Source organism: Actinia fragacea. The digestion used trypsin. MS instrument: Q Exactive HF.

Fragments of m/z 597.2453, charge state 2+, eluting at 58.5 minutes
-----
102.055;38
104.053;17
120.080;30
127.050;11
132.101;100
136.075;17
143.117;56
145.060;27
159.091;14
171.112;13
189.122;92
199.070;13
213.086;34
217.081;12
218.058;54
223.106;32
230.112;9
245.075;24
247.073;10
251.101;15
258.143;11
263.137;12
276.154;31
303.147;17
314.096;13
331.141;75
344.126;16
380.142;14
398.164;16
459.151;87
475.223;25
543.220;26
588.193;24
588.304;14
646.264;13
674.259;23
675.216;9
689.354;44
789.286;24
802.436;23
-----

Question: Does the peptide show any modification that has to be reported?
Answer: Yes, record carbamidomethylation on C1.

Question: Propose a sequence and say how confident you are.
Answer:
1. C[Carbamidomethyl]GLPDMDESGL - confident

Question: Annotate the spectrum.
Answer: 132.101 = y1, 189.122 = y2, 276.154 = y3, 218.058 = b2, 331.141 = b3, 543.220 = b5, 674.259 = b6, 789.286 = b7, 171.112 = y2-H2O, 258.143 = y3-H2O, 303.147 = a3, 646.264 = a6, 127.050 = int. SG-H2O, 145.060 = int. SG, 199.070 = int. ES-H2O, 213.086 = int. PD, 217.081 = int. ES, 245.075 = int. DE, 247.073 = int. DM, 344.126 = int. PDM, 459.151 = int. PDMD, 588.193 = int. PDMDE, 102.055 = Imm-E, 104.053 = Imm-M